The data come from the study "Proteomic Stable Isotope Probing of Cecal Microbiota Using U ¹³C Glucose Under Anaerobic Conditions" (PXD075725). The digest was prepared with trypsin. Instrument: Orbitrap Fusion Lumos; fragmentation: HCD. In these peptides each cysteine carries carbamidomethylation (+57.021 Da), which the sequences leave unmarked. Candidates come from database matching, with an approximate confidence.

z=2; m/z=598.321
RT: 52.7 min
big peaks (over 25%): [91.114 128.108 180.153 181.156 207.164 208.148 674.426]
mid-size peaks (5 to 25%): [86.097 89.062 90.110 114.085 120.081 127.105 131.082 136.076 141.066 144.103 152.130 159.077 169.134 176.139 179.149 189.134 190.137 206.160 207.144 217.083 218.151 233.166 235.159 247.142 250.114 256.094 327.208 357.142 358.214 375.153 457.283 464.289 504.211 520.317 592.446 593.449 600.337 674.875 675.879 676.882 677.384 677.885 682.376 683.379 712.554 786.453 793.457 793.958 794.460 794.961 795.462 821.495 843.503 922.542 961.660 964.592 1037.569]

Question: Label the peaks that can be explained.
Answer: 218.151 y2; 464.289 y4; 674.426 y6; 821.495 y7; 922.542 y8; 1037.569 y9; 159.077 b2; 375.153 b4; 141.066 b2-18; 256.094 b3-18; 357.142 b4-18; 504.211 b5-18; 131.082 a2; 358.214 FPI internal; 457.283 PIFV internal; 86.097 immonium L/I; 120.081 immonium F

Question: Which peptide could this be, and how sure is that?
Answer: GTDTFPIFVAK
Chance of being right: 0.99

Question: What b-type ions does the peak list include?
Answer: b2 and b4.

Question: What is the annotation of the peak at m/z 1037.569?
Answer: The ion observed at m/z 1037.569 is y9. It represents the last 9 residues (DTFPIFVAK), charge 1+.

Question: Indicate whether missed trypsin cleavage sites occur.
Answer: No site was missed.

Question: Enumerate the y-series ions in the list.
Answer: y2, y4, y6, y7, y8 and y9.